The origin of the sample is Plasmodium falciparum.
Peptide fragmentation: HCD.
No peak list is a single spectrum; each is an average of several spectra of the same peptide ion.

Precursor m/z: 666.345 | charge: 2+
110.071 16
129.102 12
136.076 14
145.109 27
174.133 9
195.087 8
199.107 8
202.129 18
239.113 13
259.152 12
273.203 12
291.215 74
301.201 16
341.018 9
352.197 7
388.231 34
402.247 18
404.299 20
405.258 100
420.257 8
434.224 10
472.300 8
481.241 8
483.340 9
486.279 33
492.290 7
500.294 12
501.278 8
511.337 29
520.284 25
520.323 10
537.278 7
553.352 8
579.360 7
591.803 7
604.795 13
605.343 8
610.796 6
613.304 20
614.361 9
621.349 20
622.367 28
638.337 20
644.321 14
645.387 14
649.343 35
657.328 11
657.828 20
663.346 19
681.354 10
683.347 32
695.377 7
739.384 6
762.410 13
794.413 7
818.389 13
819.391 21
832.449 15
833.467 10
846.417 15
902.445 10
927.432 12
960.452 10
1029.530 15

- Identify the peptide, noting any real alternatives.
  (itraq4)-NLNYYDNK(itraq4)
Probability: 99%

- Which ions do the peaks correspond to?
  {"y2": 405.258, "y1": 291.215, "b4": 649.343, "y2-NH3": 388.231, "b3": 486.279, "y4": 683.347, "whole tag": 145.109, "y3": 520.284, "p-NH3++": 657.828, "a4": 621.349, "y5": 846.417, "immonium Y": 136.076, "y1-H2O": 273.203, "b6": 927.432, "b1": 259.152, "y6": 960.452}

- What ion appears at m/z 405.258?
  m/z 405.258 represents y2, namely the last 2 residues (NK), charge 1+.

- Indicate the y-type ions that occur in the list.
  y1, y2, y3, y4, y5 and y6.

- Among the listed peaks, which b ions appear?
  b1, b3, b4 and b6.